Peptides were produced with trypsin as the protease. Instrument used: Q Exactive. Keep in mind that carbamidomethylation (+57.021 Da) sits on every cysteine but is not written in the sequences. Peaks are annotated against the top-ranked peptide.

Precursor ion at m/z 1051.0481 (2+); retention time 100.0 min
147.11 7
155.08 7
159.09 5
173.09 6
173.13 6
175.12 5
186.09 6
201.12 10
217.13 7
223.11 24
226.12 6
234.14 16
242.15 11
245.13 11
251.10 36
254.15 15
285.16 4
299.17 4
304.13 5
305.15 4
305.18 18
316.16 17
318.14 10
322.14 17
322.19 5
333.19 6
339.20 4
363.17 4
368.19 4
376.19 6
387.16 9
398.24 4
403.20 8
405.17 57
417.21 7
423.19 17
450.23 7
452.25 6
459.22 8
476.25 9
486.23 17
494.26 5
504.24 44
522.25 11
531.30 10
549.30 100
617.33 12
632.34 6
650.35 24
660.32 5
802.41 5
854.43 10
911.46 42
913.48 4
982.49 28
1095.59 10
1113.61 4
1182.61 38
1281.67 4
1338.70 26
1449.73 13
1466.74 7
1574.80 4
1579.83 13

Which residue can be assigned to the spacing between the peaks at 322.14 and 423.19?
The step is 101.05; threonine (T) has residue mass 101.05 and matches it.

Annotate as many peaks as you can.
{"y1": 147.11, "AT-H2O internal": 155.08, "AT internal": 173.09, "TV-CO internal": 173.13, "QG internal": 186.09, "TV internal": 201.12, "PF-CO internal": 217.13, "a2": 223.11, "y2": 234.14, "LQ internal": 242.15, "PF internal": 245.13, "b2": 251.10, "QGV internal": 285.16, "LQG internal": 299.17, "b3-H2O": 304.13, "y3": 305.18, "PFA internal": 316.16, "b3": 322.14, "GGFT internal": 363.17, "VLQG internal": 398.24, "GFTP internal": 403.20, "b4-H2O": 405.17, "TPFA internal": 417.21, "b4": 423.19, "y4": 452.25, "a5": 494.26, "b5-H2O": 504.24, "b5": 522.25, "y5-H2O": 531.30, "y5": 549.30, "b6-H2O": 617.33, "y6-H2O": 632.34, "y6": 650.35, "b8-H2O": 802.41, "y8": 854.43, "y9": 911.46, "y10": 982.49, "y11": 1095.59, "y12": 1182.61, "y13": 1281.67, "y14": 1338.70, "y15-NH3": 1449.73, "y15": 1466.74, "y16": 1579.83}

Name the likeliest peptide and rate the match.
SYATVLQGVSLAGGFTPFASK (0.99)

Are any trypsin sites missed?
It has none.